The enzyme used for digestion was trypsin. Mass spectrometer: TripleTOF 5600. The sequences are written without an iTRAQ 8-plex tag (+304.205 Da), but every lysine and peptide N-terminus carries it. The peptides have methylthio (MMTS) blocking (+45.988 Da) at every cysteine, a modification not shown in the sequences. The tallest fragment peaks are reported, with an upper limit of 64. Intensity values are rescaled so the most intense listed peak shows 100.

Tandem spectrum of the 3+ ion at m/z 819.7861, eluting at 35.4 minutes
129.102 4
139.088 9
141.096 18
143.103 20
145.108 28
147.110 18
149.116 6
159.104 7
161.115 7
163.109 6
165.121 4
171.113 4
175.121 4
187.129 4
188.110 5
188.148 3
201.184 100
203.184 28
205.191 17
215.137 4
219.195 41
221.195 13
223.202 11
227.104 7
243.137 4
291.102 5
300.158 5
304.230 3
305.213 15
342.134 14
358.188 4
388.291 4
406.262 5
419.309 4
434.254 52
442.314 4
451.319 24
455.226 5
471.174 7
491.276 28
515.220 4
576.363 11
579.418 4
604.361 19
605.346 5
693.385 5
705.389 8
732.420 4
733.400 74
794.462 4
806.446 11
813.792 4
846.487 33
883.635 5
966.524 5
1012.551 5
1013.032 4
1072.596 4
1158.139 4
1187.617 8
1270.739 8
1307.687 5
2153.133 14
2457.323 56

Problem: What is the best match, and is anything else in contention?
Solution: EGLELPEDEEEKK
Confidence: 99%

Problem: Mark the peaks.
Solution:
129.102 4 ?
139.088 9 ?
141.096 18 ?
143.103 20 ?
145.108 28 ?
147.110 18 ?
149.116 6 ?
159.104 7 ?
161.115 7 ?
163.109 6 ?
165.121 4 ?
171.113 4 ?
175.121 4 ?
187.129 4 ?
188.110 5 ?
188.148 3 ?
201.184 100 ?
203.184 28 ?
205.191 17 ?
215.137 4 ?
219.195 41 ?
221.195 13 ?
223.202 11 ?
227.104 7 ?
243.137 4 ?
291.102 5 ?
300.158 5 internal-GLE
304.230 3 ?
305.213 15 cleaved tag
342.134 14 ?
358.188 4 ?
388.291 4 ?
406.262 5 a1
419.309 4 ?
434.254 52 b1
442.314 4 y2++
451.319 24 y1
455.226 5 ?
471.174 7 internal-PEDE
491.276 28 b2
515.220 4 ?
576.363 11 a3
579.418 4 ?
604.361 19 b3
605.346 5 ?
693.385 5 y6++
705.389 8 ?
732.420 4 ?
733.400 74 b4
794.462 4 ?
806.446 11 y8++
813.792 4 precursor-H2O+++
846.487 33 b5
883.635 5 y2
966.524 5 ?
1012.551 5 y12++
1013.032 4 ?
1072.596 4 b7
1158.139 4 ?
1187.617 8 b8
1270.739 8 y5
1307.687 5 ?
2153.133 14 ?
2457.323 56 ?

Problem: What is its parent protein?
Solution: Putative heat shock protein HSP 90-alpha A5 (HSP90AA5P, Q58FG0), residues 232 to 244 (not unique: other genes encoding it, 4).

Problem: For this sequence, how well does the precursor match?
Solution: Calculation gives m/z 819.7878, hence an error of -2.0 ppm.

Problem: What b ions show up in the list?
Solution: b1, b2, b3, b4, b5, b7 and b8.